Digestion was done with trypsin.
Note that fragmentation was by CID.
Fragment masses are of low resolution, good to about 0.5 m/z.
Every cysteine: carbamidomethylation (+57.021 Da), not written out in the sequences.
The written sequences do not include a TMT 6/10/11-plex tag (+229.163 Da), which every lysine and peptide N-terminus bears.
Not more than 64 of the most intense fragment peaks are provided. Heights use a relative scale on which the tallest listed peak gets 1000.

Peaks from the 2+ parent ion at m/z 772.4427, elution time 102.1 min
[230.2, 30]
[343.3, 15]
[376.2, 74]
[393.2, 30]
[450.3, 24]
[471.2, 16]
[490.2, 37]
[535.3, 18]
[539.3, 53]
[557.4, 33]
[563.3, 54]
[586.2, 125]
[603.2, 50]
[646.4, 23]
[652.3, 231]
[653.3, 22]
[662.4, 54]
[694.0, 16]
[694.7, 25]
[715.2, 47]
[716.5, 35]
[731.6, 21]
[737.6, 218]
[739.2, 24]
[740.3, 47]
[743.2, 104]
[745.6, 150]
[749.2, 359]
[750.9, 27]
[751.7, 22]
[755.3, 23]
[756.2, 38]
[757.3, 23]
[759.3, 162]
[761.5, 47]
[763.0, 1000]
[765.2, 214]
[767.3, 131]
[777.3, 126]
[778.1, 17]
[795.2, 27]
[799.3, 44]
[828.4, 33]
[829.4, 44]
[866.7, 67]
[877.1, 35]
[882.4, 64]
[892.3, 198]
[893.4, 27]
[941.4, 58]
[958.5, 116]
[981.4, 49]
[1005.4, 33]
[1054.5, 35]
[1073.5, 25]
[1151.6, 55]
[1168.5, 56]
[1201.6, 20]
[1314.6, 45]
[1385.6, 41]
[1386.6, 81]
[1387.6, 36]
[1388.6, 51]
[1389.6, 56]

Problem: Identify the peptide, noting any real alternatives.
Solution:
* YGLVDDLYK (0.99)

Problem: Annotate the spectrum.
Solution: y_1 = 376.2, b_1 = 393.2, b_2 = 450.3, a_3 = 535.3, y_2 = 539.3, b_3 = 563.3, y_3 = 652.3, y_3 iso1 = 653.3, b_4 = 662.4, b_5-H2O = 759.3, precursor-H2O++ = 763.0, y_4 = 767.3, b_5 = 777.3, b_5 iso1 = 778.1, y_5 = 882.4, b_6 = 892.3, b_6 iso1 = 893.4, y_6 = 981.4, b_7 = 1005.4, y_8 = 1151.6, b_8 = 1168.5

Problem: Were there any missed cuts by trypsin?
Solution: No missed sites.

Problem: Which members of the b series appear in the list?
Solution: b1, b2, b3, b4, b5, b6, b7 and b8.

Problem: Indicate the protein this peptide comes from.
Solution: Attractin-like protein 1 (Atrnl1, Q6A051), residues 494 to 502.